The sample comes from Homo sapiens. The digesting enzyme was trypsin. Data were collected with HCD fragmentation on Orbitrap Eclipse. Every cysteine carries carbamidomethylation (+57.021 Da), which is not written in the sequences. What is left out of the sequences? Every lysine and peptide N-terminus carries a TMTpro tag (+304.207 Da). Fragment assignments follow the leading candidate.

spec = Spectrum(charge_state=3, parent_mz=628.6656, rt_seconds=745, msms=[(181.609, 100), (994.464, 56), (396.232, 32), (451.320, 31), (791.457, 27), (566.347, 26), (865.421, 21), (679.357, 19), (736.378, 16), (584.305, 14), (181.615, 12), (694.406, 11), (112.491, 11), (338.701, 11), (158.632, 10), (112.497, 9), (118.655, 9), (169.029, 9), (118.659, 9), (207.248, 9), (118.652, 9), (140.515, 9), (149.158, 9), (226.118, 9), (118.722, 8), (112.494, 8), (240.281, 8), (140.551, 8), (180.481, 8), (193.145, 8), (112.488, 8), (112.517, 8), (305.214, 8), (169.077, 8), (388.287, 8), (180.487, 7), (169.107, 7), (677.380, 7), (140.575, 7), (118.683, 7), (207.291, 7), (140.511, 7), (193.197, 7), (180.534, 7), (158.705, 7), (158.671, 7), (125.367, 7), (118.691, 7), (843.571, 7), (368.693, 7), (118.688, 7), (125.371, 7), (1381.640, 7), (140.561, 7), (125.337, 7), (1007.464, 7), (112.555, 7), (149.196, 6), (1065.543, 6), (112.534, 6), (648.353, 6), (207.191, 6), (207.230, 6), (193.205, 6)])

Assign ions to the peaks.
y1 at 451.320 | y2 at 566.347 | y3 at 694.406 | y4 at 791.457 | y4++ at 396.232 | b4 at 679.357 | b5 at 736.378 | b6 at 865.421 | b7 at 994.464 | y3-NH3 at 677.380 | y3-H2O++ at 338.701 | cleaved tag at 305.214

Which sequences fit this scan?
SASEGEEVPQDK (99%)

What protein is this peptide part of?
Apoptosis-inducing factor 1, mitochondrial (AIFM1, O95831), residues 116 to 127.

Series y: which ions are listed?
y1, y2, y3 and y4.